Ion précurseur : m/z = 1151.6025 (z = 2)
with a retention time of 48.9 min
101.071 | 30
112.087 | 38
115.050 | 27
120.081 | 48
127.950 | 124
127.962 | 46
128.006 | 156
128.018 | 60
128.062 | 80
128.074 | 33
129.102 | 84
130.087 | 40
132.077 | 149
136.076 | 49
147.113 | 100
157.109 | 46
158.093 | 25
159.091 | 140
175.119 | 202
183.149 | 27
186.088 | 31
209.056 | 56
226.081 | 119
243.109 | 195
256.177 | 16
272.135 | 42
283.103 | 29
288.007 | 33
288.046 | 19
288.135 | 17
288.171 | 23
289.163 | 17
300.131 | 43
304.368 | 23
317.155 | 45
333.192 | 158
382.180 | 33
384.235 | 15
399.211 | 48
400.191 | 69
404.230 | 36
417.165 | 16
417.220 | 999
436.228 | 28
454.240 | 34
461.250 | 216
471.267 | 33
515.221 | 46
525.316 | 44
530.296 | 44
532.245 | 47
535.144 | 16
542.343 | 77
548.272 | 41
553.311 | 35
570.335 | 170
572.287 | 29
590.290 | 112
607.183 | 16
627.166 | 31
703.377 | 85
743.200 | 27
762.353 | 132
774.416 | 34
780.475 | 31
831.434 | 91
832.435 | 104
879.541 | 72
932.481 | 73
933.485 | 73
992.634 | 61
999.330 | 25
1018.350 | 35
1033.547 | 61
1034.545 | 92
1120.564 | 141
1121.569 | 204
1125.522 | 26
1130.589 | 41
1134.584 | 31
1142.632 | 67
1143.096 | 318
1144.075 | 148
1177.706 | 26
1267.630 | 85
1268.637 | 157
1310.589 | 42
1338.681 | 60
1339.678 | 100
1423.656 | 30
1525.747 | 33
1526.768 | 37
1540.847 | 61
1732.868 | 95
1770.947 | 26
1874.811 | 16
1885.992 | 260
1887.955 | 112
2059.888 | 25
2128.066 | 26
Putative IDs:
#1 RVQSVPLVIGQFSEMVDQNR	99%
Modifications: none
Elemental formula: C99H164N30O31S
Monoisotopic mass: 2301.1899 Da
Backbone bonds with an ion: 13 of 19
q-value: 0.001
Stretches of unproven order: R1-V2, P6-L7, G10-Q11, F12-E14, M15-V16
Ions assigned:
y1+ +R	175.119
y2+ +N	289.163
y3+ +Q	417.220
y4+ +D	532.245
y6+ +MV	762.353
y11+	1310.589
y12+ +I	1423.656
y15+ +PLV	1732.868
b2+ +RV	256.177
b3+ +Q	384.235
b4+ +S	471.267
b5+ +V	570.335
b7+ +PL	780.475
b8+ +V	879.541
b9+ +I	992.634
b11+ +GQ	1177.706
b14+ +FSE	1540.847
b16+ +MV	1770.947
b17+ +D	1885.992
b19+ +QN	2128.066
y1-H2O+	157.109
y1-NH3+	158.093
y2-NH3+	272.135
y3-H2O+	399.211
y3-NH3+	400.191
y4-NH3+	515.221
b4-NH3+	454.240
b5-NH3+	553.311
a5+	542.343
p-NH3++	1143.096
imm(Q)	101.071
imm(R-NH3)	112.087
imm(F)	120.081

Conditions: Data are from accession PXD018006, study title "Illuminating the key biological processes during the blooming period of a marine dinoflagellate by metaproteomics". Species of origin: Prorocentrum donghaiense. Trypsin digestion, Strata-X C18 desalting, high-pH reversed-phase fractionation into 10 fractions, each analysed twice by nano-LC-MS/MS on a Q Exactive HF, data-dependent top-30 acquisition, label-free. Digestion was done with trypsin. Instrument = Q Exactive HF; fragmentation = HCD.